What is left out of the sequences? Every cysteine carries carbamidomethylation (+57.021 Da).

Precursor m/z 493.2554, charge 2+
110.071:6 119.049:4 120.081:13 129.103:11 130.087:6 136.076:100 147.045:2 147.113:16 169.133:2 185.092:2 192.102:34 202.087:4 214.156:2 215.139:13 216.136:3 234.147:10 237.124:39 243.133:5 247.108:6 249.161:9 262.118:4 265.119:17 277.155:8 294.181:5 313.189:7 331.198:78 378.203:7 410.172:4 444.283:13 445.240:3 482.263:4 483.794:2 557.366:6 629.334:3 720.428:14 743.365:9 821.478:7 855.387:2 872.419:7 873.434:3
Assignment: LENFSTFK (confidence 99%)
PTMs: none | Chemical formula: C46H68N10O14 | Explained intensity: 22% | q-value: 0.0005
Identified fragments: 147.113 y1, 294.181 y2, 482.263 y4, 629.334 y5, 743.365 y6, 872.419 y7, 243.133 b2, 129.103 y1-H2O, 130.087 y1-NH3, 277.155 y2-NH3, 378.203 y3-NH3, 855.387 y7-NH3, 215.139 a2, 120.081 imm. F

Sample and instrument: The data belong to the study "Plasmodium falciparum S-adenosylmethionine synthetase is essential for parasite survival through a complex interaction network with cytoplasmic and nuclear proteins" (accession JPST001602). The sample: organism: Plasmodium falciparum; strain: NF54; extract: streptavidin pull-down of biotinylated proteins; method: nanoLC-MS/MS Orbitrap Exploris 480 DDA positive mode. Protease used: trypsin. Fragmentation | HCD.